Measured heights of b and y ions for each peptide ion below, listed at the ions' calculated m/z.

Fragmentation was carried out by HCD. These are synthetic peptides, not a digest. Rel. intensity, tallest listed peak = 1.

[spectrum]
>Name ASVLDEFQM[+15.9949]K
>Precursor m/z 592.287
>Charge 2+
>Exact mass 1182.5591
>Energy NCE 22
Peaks
147.113 / 0.097 [y1]
159.076 / 0.125 [b2]
258.145 / 0.351 [b3]
294.148 / 0.111 [y2]
371.229 / 0.246 [b4]
422.207 / 0.110 [y3]
463.718 / 0.176 [y7 2+]
486.256 / 0.102 [b5]
513.252 / 0.512 [y8 2+]
556.768 / 0.099 [y9 2+]
569.275 / 0.256 [y4]
615.298 / 0.058 [b6]
698.318 / 0.269 [y5]
762.367 / 0.048 [b7]
813.345 / 1.000 [y6]
890.425 / 0.027 [b8]
926.429 / 0.794 [y7]
1025.497 / 0.110 [y8]
1037.461 / 0.034 [b9]

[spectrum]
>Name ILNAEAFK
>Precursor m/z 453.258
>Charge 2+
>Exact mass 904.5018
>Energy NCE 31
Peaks
147.113 / 0.273 [y1]
227.175 / 0.213 [b2]
294.181 / 0.132 [y2]
341.218 / 0.028 [b3]
365.218 / 0.154 [y3]
494.261 / 0.093 [y4]
565.298 / 0.146 [y5]
679.341 / 1.000 [y6]
792.425 / 0.461 [y7]

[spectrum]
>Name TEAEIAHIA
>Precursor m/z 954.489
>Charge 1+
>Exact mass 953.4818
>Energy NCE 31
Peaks
231.098 / 0.119 [b2]
340.198 / 0.614 [y3]
411.235 / 0.267 [y4]
431.177 / 0.514 [b4]
544.261 / 0.228 [b5]
615.298 / 0.283 [b6]
752.357 / 1.000 [b7]
865.441 / 0.533 [b8]

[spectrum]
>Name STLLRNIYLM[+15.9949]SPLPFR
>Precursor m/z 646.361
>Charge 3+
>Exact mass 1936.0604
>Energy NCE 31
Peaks
175.119 / 0.070 [y1]
189.087 / 0.116 [b2]
210.124 / 0.017 [y3 2+]
302.171 / 0.040 [b3]
315.192 / 0.139 [y5 2+]
322.187 / 0.029 [y2]
343.203 / 0.011 [b6 2+]
358.708 / 0.053 [y6 2+]
399.745 / 0.080 [b7 2+]
419.240 / 0.446 [y3]
432.226 / 0.035 [y7 2+]
481.277 / 0.103 [b8 2+]
488.768 / 0.033 [y8 2+]
532.324 / 0.118 [y4]
537.819 / 0.088 [b9 2+]
571.356 / 0.056 [b5]
611.337 / 0.044 [b10 2+]
629.377 / 1.000 [y5]
685.399 / 0.168 [b6]
716.409 / 0.854 [y6]
761.914 / 0.080 [y12 2+]
798.483 / 0.455 [b7]
818.456 / 0.130 [y13 2+]
863.444 / 0.453 [y7]
874.998 / 0.196 [y14 2+]
961.547 / 0.574 [b8]
976.528 / 0.186 [y8]
1074.631 / 0.328 [b9]
1139.592 / 0.052 [y9]
1221.666 / 0.052 [b10]
1308.698 / 0.046 [b11]

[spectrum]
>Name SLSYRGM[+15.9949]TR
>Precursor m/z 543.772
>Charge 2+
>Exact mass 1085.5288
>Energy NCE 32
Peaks
175.119 / 0.906 [y1]
201.123 / 1.000 [b2]
276.167 / 0.201 [y2]
288.155 / 0.240 [b3]
400.198 / 0.065 [y6 2+]
443.714 / 0.099 [y7 2+]
480.223 / 0.293 [y4]
500.256 / 0.049 [y8 2+]
607.320 / 0.190 [b5]
664.341 / 0.056 [b6]
811.377 / 0.114 [b7]
912.424 / 0.060 [b8]

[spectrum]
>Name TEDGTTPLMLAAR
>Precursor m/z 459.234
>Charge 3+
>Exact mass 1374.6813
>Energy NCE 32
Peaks
175.119 / 0.168 [y1]
215.642 / 0.020 [y4 2+]
231.098 / 0.096 [b2]
246.156 / 0.070 [y2]
281.163 / 0.020 [y5 2+]
317.193 / 0.366 [y3]
346.124 / 0.031 [b3]
386.231 / 0.114 [y7 2+]
403.146 / 0.015 [b4]
430.277 / 0.597 [y4]
487.279 / 0.008 [y9 2+]
561.318 / 1.000 [y5]
605.241 / 0.016 [b6]
674.402 / 0.266 [y6]
771.455 / 0.213 [y7]
872.502 / 0.005 [y8]